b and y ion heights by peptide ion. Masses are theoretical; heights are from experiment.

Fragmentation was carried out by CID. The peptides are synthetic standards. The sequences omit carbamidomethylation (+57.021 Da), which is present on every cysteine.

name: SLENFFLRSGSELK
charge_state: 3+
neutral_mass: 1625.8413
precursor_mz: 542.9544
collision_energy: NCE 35
productMz: [195.123, 201.123, 238.639, 260.197, 267.150, 330.166, 388.717, 444.209, 445.259, 476.271, 504.269, 518.793, 533.293, 547.785, 576.296, 591.277, 592.327, 620.325, 649.349, 684.333, 713.870, 738.346, 740.875, 770.412, 776.426, 851.430, 889.510, 1007.531, 1094.563, 1183.647, 1297.690]
height: [1, 8, 1, 2, 1, 2, 3, 2, 4, 3, 3, 9, 7, 1, 1, 2, 7, 2, 18, 2, 100, 1, 2, 2, 1, 1, 1, 1, 1, 1, 1]
assignment: ["y3^2", "b2", "y4^2", "y2", "y5^2", "b3", "y7^2", "b4", "y8^2", "y4", "b8^2", "y9^2", "y5", "b9^2", "b10^2", "b5", "y10^2", "y6", "y11^2", "b12^2", "y12^2", "b6", "b13^2", "y13^2", "y7", "b7", "y8", "b8", "b9", "y10", "y11"]

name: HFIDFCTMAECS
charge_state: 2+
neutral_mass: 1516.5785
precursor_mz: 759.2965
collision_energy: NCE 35
productMz: [266.081, 285.135, 395.123, 398.219, 461.200, 466.160, 513.246, 526.720, 562.239, 597.201, 626.760, 660.314, 698.248, 706.775, 820.345, 858.279, 921.392, 1005.347, 1052.433, 1120.374, 1123.470, 1252.513, 1380.527, 1412.543]
height: [24, 3, 15, 4, 1, 30, 10, 4, 11, 17, 33, 24, 40, 77, 30, 17, 24, 9, 98, 7, 73, 100, 1, 1]
assignment: ["y2", "b2", "y3", "b3", "b7^2", "y4", "b4", "b8^2", "b9^2", "y5", "b10^2", "b5", "y6", "b11^2", "b6", "y7", "b7", "y8", "b8", "y9", "b9", "b10", "y11", "b11"]

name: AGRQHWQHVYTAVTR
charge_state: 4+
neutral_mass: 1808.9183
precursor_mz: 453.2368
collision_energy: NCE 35
productMz: [129.066, 143.087, 175.119, 188.121, 207.116, 223.640, 246.126, 274.164, 275.646, 276.167, 285.167, 288.812, 316.175, 334.499, 355.695, 367.521, 368.686, 375.235, 405.229, 420.888, 421.876, 432.715, 446.272, 466.574, 473.759, 479.237, 501.244, 509.260, 512.260, 537.788, 547.320, 550.779, 561.294, 580.301, 630.828, 632.310, 682.834, 699.357, 710.383, 718.353, 736.364, 763.387, 767.887, 809.452, 864.422, 946.510, 1001.481]
height: [1, 1, 2, 2, 1, 3, 1, 6, 22, 22, 1, 1, 1, 11, 8, 24, 10, 35, 4, 10, 58, 4, 51, 1, 16, 7, 67, 2, 1, 4, 60, 100, 2, 1, 12, 25, 7, 1, 15, 9, 1, 1, 1, 1, 2, 1, 1]
assignment: ["b2", "b3^2", "y1", "y3^2", "b4^2", "y4^2", "b6^3", "y5^2", "b5^2", "y2", "b3", "b7^3", "y8^3", "b8^3", "y6^2", "b9^3", "b6^2", "y3", "y7^2", "y10^3", "b10^3", "b7^2", "y4", "y11^3", "y8^2", "b12^3", "b8^2", "y12^3", "b13^3", "y9^2", "y5", "b9^2", "y13^3", "y14^3", "y10^2", "b10^2", "b11^2", "y11^2", "y6", "b12^2", "b6", "y12^2", "b13^2", "y7", "b7", "y8", "b8"]

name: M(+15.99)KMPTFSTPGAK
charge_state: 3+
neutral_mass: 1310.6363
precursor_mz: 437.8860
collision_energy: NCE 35
productMz: [138.089, 147.113, 186.616, 204.093, 218.150, 237.140, 252.619, 275.171, 276.138, 303.143, 354.190, 372.224, 376.677, 404.714, 407.178, 420.193, 453.240, 470.717, 473.272, 504.231, 519.243, 547.754, 560.304, 582.808, 583.273, 605.279, 707.372, 752.347, 808.420, 839.379, 905.473, 940.427, 1037.479]
height: [4, 15, 6, 1, 14, 3, 2, 6, 26, 65, 31, 66, 60, 16, 8, 45, 15, 10, 19, 1, 17, 12, 100, 54, 54, 31, 75, 9, 1, 4, 1, 1, 1]
assignment: ["y3^2", "y1", "y4^2", "b3^2", "y2", "y5^2", "b4^2", "y3", "b2", "b5^2", "y7^2", "y4", "b6^2", "y8^2", "b3", "b7^2", "y9^2", "b8^2", "y5", "b4", "b9^2", "b10^2", "y6", "y11^2", "b11^2", "b5", "y7", "b6", "y8", "b7", "y9", "b8", "b9"]

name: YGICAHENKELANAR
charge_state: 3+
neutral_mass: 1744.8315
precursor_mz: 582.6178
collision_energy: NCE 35
productMz: [175.119, 180.603, 216.122, 221.092, 246.156, 272.664, 334.176, 337.185, 360.199, 401.233, 416.176, 431.236, 458.254, 473.198, 494.207, 522.775, 537.245, 544.320, 565.244, 591.305, 601.767, 626.823, 658.309, 673.363, 693.827, 702.303, 706.839, 750.849, 763.381, 786.367, 791.891, 801.458, 831.345, 915.501, 945.388, 1044.543, 1073.483, 1181.602, 1202.526, 1252.639]
height: [1, 1, 1, 8, 1, 1, 5, 1, 6, 3, 1, 28, 21, 1, 4, 9, 14, 43, 7, 14, 23, 17, 16, 36, 5, 7, 100, 1, 32, 1, 58, 2, 11, 3, 6, 1, 2, 1, 1, 1]
assignment: ["y1", "y3^2", "y4^2", "b2", "y2", "y5^2", "b3", "y6^2", "y3", "y7^2", "b7^2", "y4", "y8^2", "b8^2", "b4", "y9^2", "b9^2", "y5", "b5", "y10^2", "b10^2", "y11^2", "b11^2", "y6", "b12^2", "b6", "y12^2", "b13^2", "y13^2", "b14^2", "y14^2", "y7", "b7", "y8", "b8", "y9", "b9", "y10", "b10", "y11"]

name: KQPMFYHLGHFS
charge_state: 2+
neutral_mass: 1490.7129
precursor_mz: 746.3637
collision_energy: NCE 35
productMz: [253.118, 257.161, 354.214, 390.177, 398.197, 447.199, 485.254, 504.240, 551.779, 560.283, 569.761, 618.287, 632.323, 682.316, 693.842, 697.342, 795.386, 860.405, 932.445, 1007.473, 1045.529, 1102.550, 1138.514, 1235.567, 1239.609, 1363.625, 1386.678]
height: [1, 3, 1, 1, 3, 3, 1, 1, 2, 5, 2, 8, 6, 15, 100, 6, 2, 3, 2, 3, 6, 2, 2, 32, 2, 6, 1]
assignment: ["y2", "b2", "b3", "y3", "b6^2", "y4", "b4", "y8^2", "b9^2", "y5", "y9^2", "y10^2", "b5", "y11^2", "b11^2", "y6", "b6", "y7", "b7", "y8", "b8", "b9", "y9", "y10", "b10", "y11", "b11"]